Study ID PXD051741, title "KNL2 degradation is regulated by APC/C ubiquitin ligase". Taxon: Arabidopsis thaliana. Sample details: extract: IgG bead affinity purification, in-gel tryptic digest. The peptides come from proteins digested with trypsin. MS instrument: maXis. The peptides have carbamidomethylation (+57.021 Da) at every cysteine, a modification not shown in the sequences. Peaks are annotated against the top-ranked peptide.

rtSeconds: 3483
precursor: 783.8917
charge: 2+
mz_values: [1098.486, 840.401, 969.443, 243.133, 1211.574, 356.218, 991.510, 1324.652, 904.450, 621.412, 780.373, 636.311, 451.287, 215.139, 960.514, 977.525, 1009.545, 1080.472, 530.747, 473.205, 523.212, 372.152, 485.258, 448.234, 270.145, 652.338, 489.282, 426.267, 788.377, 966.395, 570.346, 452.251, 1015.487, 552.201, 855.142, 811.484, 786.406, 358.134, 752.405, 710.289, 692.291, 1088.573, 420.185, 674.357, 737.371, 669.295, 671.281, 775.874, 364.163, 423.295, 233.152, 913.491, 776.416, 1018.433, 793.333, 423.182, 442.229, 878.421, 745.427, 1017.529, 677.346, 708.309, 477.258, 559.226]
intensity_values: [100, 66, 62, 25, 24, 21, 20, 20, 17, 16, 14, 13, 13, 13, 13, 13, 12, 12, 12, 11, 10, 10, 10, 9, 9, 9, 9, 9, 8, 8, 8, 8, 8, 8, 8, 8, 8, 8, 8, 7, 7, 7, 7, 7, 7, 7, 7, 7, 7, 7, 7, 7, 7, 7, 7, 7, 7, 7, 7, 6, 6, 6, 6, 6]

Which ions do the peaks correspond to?
448.234 y3 +WSR | 636.311 y5 +ST | 840.401 y7 +GF | 969.443 y8 +E | 1098.486 y9 +E | 1211.574 y10 +L | 1324.652 y11 +L | 243.133 b2 +EL | 356.218 b3 +L | 1080.472 y9-H2O | 451.287 b4-H2O | 215.139 a2 | 485.258 internal LLEE

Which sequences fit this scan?
ELLLEEGFSTWSR, probability 99%

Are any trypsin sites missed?
Zero.

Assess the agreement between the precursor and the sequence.
The calculated m/z equals 783.8936; accordingly, the error equals -2.4 ppm.

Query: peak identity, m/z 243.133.
The ion b2 accounts for m/z 243.133: the first 2 residues (EL), charge 1+.